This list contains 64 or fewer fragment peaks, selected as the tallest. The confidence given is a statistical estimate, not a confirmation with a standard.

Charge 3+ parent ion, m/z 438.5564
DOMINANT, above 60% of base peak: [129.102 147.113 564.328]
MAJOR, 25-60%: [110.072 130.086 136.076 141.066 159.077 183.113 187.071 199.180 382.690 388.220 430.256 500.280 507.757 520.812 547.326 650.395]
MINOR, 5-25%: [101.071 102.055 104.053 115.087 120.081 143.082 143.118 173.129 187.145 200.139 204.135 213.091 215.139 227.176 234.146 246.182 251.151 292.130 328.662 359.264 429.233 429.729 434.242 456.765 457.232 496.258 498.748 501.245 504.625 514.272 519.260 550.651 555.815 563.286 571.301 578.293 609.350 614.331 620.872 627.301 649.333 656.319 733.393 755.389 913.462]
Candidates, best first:
  GEITGTVHMPSGK (99%)
Modifications: none
Monoisotopic mass: 1312.6445 Da
Share of listed intensity explained: 38%
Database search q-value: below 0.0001
Source protein: Filamin-B (Flnb, Q80X90)
Position in protein: 1758-1770
Protein's organism: Mus musculus
Precursor neutral mass: 1312.647 Da
Identified fragments: 147.113 y1, 129.102 y1-18, 159.077 a2, 130.086 y1-17, 110.072 immonium H, 187.071 b2, 507.757 y10^2, 388.220 y4, 656.319 y6, 457.232 y9^2, 519.260 y5, 501.245 y5-18, 102.055 immonium E, 328.662 y6^2, 913.462 y9, 498.748 y10-18^2, 204.135 y2, 755.389 y7, 104.053 immonium M

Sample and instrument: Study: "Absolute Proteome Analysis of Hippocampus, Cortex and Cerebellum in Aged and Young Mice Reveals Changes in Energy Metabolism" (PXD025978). Sample organism: Mus musculus. The sample: strain: C57BL/10J; extract: SDS lysate, MED FASP LysC and trypsin digest. The protease here was trypsin. Tandem mass spectra were obtained on Q Exactive HF by means of HCD fragmentation.